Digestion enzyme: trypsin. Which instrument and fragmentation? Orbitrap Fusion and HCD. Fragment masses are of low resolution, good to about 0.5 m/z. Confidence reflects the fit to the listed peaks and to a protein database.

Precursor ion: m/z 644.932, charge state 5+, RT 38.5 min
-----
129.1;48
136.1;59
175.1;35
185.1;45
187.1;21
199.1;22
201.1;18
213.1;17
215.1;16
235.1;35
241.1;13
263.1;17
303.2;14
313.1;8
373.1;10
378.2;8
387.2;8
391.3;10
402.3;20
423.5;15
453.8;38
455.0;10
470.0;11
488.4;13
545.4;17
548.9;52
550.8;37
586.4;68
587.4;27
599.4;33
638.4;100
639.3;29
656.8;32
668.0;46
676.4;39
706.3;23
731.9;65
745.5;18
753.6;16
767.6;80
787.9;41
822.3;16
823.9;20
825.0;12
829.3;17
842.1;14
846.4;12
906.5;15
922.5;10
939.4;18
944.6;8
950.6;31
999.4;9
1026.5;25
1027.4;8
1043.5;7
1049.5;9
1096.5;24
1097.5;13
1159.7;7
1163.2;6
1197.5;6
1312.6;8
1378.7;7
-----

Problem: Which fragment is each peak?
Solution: 175.1 is y1 | 303.2 is y2 | 829.3 is y6 | 999.4 is y8 | 1096.5 is y9 | 548.9 is y9²⁺ | 1197.5 is y10 | 599.4 is y10²⁺ | 1312.6 is y11 | 656.8 is y11²⁺ | 706.3 is y12²⁺ | 787.9 is y13²⁺ | 676.4 is b6 | 1043.5 is b9 | 550.8 is b10²⁺ | 586.4 is b11²⁺ | 668.0 is b12²⁺ | 731.9 is b13²⁺ | 767.6 is b14²⁺ | 823.9 is b15²⁺ | 488.4 is b4-H2O | 545.4 is b5-H2O | 1026.5 is b9-NH3 | 136.1 is immonium Y | 1027.4 is b9-NH3 M+1 | 1097.5 is y9 M+1

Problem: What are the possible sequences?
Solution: HRIVGIHTEGAYQAIYVDTPGLHMEEKR
Posterior probability: 99%

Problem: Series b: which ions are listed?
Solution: b6, b9, b10, b11, b12, b13, b14 and b15.

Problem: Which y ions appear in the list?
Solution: y1, y2, y6, y8, y9, y10, y11, y12 and y13.

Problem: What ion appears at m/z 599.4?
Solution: m/z 599.4: y10²⁺, the last 10 residues (TPGLHMEEKR), charge 2+.